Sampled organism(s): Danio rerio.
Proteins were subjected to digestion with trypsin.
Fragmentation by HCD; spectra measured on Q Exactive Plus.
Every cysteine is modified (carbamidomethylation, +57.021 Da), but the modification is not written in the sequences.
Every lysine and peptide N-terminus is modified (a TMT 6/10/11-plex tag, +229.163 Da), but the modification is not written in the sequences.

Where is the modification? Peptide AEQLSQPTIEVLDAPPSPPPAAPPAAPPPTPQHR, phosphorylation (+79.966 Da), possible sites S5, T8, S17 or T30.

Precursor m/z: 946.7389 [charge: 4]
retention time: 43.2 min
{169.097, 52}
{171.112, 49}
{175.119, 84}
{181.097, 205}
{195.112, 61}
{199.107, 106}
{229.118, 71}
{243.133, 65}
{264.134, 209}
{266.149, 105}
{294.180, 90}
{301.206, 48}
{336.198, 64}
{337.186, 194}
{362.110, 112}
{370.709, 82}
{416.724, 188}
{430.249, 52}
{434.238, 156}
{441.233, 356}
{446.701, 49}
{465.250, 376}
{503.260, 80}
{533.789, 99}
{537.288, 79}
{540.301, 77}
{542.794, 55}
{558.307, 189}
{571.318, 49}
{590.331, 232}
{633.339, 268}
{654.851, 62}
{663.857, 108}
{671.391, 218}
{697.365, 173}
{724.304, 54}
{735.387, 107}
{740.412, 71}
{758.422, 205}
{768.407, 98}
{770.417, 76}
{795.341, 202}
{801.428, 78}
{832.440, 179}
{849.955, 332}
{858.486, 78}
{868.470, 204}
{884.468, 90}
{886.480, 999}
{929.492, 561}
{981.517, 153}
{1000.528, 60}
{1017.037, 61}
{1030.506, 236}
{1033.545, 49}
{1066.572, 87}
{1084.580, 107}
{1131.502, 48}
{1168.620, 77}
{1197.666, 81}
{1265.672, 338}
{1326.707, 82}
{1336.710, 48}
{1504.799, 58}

y20^2 at 1030.506, b8 at 1084.580 and b10 at 1326.707 can be matched with the modification on S17, but not with it on T8. Supporting ion data: b5 at 758.422, b6 at 886.480 and y20^2 at 1030.506. Fit: S17, not S5. y8^2 at 465.250, y8 at 929.492 and y12 at 1265.672: consistent with S17, not with T30. The peptide is AEQLSQPTIEVLDAPPS(+79.97)PPPAAPPAAPPPTPQHR, with the modification on S17.

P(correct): 99%
Matched peaks:
* 175.119 = y1
* 537.288 = y4
* 735.387 = y6
* 832.440 = y7
* 416.724 = y7^2
* 929.492 = y8
* 465.250 = y8^2
* 1000.528 = y9
* 1168.620 = y11
* 1265.672 = y12
* 633.339 = y12^2
* 1336.710 = y13
* 1504.799 = y15
* 801.428 = y16^2
* 849.955 = y17^2
* 1030.506 = y20^2
* 301.206 = b1
* 430.249 = b2
* 558.307 = b3
* 671.391 = b4
* 758.422 = b5
* 886.480 = b6
* 1084.580 = b8
* 1197.666 = b9
* 1326.707 = b10
* 884.468 = y18-H3PO4^2
* 981.517 = y20-H3PO4^2
* 1017.037 = y21-H3PO4^2
* 540.301 = b3-H2O
* 740.412 = b5-H2O
* 868.470 = b6-H2O
* 1066.572 = b8-H2O
* 858.486 = a6
* 169.097 = internal AP
* 171.112 = internal PT-CO
* 181.097 = internal PT-H2O
* 195.112 = internal PP
* 199.107 = internal PT
* 229.118 = internal EV
* 243.133 = internal IE
* 266.149 = internal APP
* 337.186 = internal PPAA
* 362.110 = internal PPS(+79.97)
* 434.238 = internal PPPAA
* 441.233 = internal PTIE